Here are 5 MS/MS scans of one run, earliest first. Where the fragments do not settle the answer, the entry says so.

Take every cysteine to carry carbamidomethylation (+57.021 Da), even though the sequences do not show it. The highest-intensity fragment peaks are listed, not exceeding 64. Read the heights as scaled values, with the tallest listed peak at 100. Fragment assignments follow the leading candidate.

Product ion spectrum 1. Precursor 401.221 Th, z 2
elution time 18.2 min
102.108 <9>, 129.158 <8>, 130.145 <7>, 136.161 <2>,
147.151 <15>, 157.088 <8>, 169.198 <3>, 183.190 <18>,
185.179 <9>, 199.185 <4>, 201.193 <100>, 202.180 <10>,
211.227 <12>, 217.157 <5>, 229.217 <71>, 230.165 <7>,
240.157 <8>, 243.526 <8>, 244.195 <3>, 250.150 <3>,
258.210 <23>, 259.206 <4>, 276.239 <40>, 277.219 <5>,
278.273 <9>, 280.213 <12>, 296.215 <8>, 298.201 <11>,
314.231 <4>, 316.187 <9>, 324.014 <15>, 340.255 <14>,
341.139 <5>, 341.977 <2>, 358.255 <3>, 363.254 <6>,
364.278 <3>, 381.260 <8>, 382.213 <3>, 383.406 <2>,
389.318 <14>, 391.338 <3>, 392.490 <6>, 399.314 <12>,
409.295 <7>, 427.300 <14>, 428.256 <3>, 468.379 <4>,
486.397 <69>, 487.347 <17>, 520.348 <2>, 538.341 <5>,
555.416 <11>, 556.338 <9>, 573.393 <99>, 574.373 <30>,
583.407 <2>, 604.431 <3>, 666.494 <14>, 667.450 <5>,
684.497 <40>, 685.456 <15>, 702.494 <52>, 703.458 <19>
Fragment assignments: none
Best match: VESPLEK
Probability correct: 0.60
Runners-up: n/a

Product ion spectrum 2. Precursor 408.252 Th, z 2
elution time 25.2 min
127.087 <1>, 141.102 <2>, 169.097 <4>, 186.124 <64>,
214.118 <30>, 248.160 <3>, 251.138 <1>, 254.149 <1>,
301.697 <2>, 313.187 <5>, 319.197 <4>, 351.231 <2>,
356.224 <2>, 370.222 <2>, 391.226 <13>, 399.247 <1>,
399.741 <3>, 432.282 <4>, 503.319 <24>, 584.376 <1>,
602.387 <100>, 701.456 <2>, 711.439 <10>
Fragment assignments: 186.124 a2+, 214.118 b2+, 248.160 y2+, 301.697 y6++, 313.187 b3+, 319.197 y3+, 351.231 y7++, 399.247 precursor-H2O++, 399.741 precursor-NH3++, 432.282 y4+, 503.319 y5+, 584.376 y6-H2O+, 602.387 y6+, 701.456 y7+
Best match: NVVALATK
Probability correct: 0.99
Runners-up: n/a
Modifications: none | Calculated monoisotopic mass: 814.4913 Da | Share of listed intensity explained: 87%

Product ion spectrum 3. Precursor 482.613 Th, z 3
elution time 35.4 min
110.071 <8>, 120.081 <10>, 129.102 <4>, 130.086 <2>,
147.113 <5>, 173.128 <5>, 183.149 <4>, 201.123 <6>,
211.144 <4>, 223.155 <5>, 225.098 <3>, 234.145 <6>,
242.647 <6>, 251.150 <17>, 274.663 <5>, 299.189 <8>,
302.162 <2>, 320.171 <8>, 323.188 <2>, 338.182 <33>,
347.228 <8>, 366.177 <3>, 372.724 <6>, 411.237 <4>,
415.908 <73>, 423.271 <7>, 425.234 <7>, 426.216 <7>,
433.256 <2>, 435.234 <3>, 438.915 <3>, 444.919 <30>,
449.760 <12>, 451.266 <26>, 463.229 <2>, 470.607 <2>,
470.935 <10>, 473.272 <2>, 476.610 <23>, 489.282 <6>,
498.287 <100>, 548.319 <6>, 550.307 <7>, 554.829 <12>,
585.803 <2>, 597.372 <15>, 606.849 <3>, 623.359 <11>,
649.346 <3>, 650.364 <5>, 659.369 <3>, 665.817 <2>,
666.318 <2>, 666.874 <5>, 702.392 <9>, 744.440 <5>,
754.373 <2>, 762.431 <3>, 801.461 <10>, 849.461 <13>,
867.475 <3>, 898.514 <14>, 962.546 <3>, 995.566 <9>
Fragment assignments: 110.071 immonium H, 120.081 immonium F, 129.102 y1-H2O+, 130.086 y1-NH3+, 147.113 y1+, 173.128 a2+, 183.149 internal-LP-CO, 201.123 b2+, 211.144 internal-LP, 223.155 internal-HL-CO, 225.098 internal-SH, 234.145 y2+, 242.647 y4++, 251.150 internal-HL, 274.663 b5++, 299.189 y5++, 320.171 b3-H2O+, 323.188 b6++, 338.182 b3+, 347.228 y3+, 372.724 y6++, 415.908 y11+++, 423.271 a4+, 425.234 b8++, 433.256 b4-H2O+, 435.234 internal-SHLP, 444.919 y12+++, 449.760 y8++, 451.266 b4+, 476.610 precursor-H2O+++, 489.282 y9-H2O++, 498.287 y9++, 548.319 b5+, 550.307 b10++, 554.829 y10++, 597.372 y5+, 606.849 b11++, 623.359 y11++, 649.346 internal-PPGFLH, 650.364 b12++, 666.874 y12++, 702.392 b7+, 744.440 y6+, 801.461 y7+, 849.461 b8+, 898.514 y8+, 962.546 b9+, 995.566 y9+
Best match: LSHLPPGFLHLSK
Probability correct: 0.99
Runners-up: n/a
Modifications: none | Calculated monoisotopic mass: 1444.8191 Da | Share of listed intensity explained: 91%

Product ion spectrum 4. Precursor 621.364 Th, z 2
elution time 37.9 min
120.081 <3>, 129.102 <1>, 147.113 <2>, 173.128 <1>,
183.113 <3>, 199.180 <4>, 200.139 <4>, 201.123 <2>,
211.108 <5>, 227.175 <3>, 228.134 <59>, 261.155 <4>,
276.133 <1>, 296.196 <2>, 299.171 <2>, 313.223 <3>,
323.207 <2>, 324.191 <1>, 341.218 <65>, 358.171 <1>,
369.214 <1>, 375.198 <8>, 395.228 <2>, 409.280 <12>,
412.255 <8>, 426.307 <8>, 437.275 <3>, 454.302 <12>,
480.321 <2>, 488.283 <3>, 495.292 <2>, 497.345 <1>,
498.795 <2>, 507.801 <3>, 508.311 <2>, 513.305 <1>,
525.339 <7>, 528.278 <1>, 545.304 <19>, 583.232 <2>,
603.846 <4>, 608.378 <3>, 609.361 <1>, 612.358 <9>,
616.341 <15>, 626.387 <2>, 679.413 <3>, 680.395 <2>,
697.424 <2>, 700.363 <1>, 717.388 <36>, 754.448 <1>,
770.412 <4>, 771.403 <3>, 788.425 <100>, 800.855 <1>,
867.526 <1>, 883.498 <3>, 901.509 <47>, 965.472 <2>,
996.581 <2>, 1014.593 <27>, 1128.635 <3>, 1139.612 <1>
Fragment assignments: 129.102 y1-H2O+, 147.113 y1+, 199.180 internal-LI-CO, 200.139 a2+, 211.108 b2-NH3+, 227.175 internal-LI, 228.134 b2+, 261.155 y2+, 313.223 a3+, 323.207 b3-H2O+, 324.191 b3-NH3+, 341.218 b3+, 358.171 y3-NH3+, 375.198 y3+, 412.255 internal-NLIA, 426.307 a4+, 437.275 b4-NH3+, 454.302 b4+, 488.283 y4+, 497.345 a5+, 498.795 y10-H2O++, 507.801 y10++, 508.311 b5-NH3+, 525.339 b5+, 528.278 y5-NH3+, 545.304 y5+, 608.378 b6-H2O+, 609.361 b6-NH3+, 612.358 precursor-H2O++, 616.341 y6+, 626.387 b6+, 679.413 b7-H2O+, 680.395 b7-NH3+, 697.424 b7+, 700.363 y7-NH3+, 717.388 y7+, 754.448 b8+, 770.412 y8-H2O+, 771.403 y8-NH3+, 788.425 y8+, 867.526 b9+, 883.498 y9-H2O+, 901.509 y9+, 996.581 y10-H2O+, 1014.593 y10+, 1128.635 y11+
Best match: LNLIATAGINNK
Probability correct: 0.99
Runners-up: n/a
Modifications: none | Calculated monoisotopic mass: 1240.7139 Da | Share of listed intensity explained: 92%

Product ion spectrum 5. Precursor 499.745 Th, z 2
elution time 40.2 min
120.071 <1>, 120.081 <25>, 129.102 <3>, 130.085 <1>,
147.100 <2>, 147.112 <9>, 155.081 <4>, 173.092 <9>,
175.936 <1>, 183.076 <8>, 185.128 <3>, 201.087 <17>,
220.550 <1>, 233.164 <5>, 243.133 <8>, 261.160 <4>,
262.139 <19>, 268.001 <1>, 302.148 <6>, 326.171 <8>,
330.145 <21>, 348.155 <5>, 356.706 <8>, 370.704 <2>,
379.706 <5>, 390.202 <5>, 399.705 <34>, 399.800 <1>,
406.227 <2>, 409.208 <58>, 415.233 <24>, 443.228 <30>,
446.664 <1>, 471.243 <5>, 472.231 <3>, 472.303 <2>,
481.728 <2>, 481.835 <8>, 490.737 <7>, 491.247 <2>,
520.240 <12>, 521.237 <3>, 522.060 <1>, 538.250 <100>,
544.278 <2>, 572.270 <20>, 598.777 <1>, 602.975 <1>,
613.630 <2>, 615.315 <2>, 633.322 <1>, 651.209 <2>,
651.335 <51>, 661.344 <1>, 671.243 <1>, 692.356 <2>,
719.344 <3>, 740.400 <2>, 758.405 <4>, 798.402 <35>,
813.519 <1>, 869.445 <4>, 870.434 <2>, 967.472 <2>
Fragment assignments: 120.081 immonium F, 129.102 y1-H2O+, 130.085 y1-NH3+, 147.112 y1+, 173.092 a2+, 183.076 b2-H2O+, 201.087 b2+, 233.164 internal-FL-CO, 243.133 internal-LE, 261.160 internal-FL, 262.139 y2+, 326.171 y5++, 330.145 b3-H2O+, 348.155 b3+, 390.202 internal-FLE, 399.705 y6++, 409.208 y3+, 443.228 b4-H2O+, 490.737 precursor-H2O++, 520.240 y4-H2O+, 538.250 y4+, 572.270 b5-H2O+, 633.322 y5-H2O+, 651.335 y5+, 719.344 b6-H2O+, 798.402 y6+, 869.445 y7+
Best match: EAFLEFDK
Probability correct: 0.99
Runners-up: n/a
Modifications: none | Calculated monoisotopic mass: 997.4757 Da | Share of listed intensity explained: 81%

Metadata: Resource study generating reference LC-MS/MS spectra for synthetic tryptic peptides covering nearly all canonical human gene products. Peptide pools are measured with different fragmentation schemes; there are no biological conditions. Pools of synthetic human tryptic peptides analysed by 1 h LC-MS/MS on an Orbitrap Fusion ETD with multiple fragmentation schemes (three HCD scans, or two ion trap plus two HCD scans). Ions fragmented via HCD. Origin: chemical peptide synthesis.